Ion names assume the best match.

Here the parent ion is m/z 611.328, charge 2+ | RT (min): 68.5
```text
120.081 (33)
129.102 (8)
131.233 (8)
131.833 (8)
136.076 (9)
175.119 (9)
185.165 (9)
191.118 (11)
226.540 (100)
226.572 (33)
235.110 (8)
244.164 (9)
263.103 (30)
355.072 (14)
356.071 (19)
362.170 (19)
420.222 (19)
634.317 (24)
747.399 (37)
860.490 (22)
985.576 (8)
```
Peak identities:
ion	m/z
imm. F	120.081
y1	175.119
a2	235.110
b2	263.103
b3	362.170
y4	420.222
y6	634.317
y7	747.399
y8	860.490
Leading candidate: FDVIIVDTSGR, confident
PTMs: none | Molecular formula: C54H88N14O18 | Theoretical neutral mass: 1220.6401 Da | Share of listed intensity explained: 46% | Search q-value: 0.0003 | Protein match: Signal recognition particle 54 kDa protein (FOMPIDRAFT_1042441, S8DZZ9) | Position in protein: 189-199 | Order not shown by the fragments: F1-D2, V6-D7, T8-G10

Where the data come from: The sample comes from Fomitopsis pinicola. Protein cleavage by trypsin. The measurements were made on Orbitrap Exploris 480.